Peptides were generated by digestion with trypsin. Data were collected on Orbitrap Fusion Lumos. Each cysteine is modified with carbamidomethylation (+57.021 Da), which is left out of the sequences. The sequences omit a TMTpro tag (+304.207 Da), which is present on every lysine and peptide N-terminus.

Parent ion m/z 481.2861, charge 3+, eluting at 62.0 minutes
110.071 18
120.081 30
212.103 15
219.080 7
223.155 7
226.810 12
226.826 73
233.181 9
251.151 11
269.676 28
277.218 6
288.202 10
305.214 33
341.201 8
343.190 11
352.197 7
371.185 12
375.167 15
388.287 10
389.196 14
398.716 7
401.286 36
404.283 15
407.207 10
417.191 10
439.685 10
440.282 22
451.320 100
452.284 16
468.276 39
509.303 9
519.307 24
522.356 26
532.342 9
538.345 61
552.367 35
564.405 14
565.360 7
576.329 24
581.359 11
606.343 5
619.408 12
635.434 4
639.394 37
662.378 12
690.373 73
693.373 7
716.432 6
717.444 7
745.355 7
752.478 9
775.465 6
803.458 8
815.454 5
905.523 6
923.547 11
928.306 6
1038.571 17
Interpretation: VDGNLTHLIR
Estimated probability: 99%
Mods: only the fixed ones | Molecular formula: C57[13C]7H109N17[15N]2O18 | Calculated monoisotopic mass: 1440.8374 Da | Error: -0.6 ppm | Bond coverage: 8 of 9 | Precursor neutral mass: 1440.836 Da
Peak labels: Imm-H 110.07; y4^2+ 269.68; y2 288.20; tag ion 305.21; int(LTH) 352.20; y3 401.29; b1 404.28; b2 519.31; y4 538.35; b3 576.33; y5 639.39; a4 662.38; b4 690.37; y6 752.48; a5 775.47; b5 803.46; y8-H2O 905.52; y8 923.55; y9 1038.57